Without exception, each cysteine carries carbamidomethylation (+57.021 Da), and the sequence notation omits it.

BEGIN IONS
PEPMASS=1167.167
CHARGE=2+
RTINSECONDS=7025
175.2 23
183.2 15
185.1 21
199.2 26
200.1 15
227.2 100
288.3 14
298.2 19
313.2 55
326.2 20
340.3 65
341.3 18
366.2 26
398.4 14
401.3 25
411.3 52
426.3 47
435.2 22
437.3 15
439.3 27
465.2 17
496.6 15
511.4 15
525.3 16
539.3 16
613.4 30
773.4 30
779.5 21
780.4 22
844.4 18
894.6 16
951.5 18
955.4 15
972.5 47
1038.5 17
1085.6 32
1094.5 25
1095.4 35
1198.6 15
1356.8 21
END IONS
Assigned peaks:
175.2 y1
199.2 a2
227.2 b2
288.3 y2
340.3 b3
401.3 y3
411.3 b4
511.4 a5
539.3 b5
613.4 y5
773.4 y6
844.4 y7
955.4 y8-17
972.5 y8
1085.6 y9
1198.6 y10
1356.8 y12
Call: ILLAQPLDIASLIQACPDLLR
Confidence: 99%
Competing matches: -
PTMs: only the fixed ones
Formula: C105H181N27O30S
Theoretical neutral mass: 2332.3188 Da
Matched intensity: 51%
Backbone bonds with an ion: 14 of 20
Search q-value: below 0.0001
Precursor neutral mass: 2332.319 Da
Order taken from the database: P6-I9, A10-S11, P17-D18

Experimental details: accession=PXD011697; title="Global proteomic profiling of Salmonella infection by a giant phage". Recorded for this sample: organism: Salmonella enterica serovar Typhimurium; material: cells; medium: M9CA medium with glucose. Protein digestion was performed with trypsin. The spectra were recorded on Orbitrap Fusion Lumos. Low-resolution MS/MS; allow 0.5 m/z on fragment masses.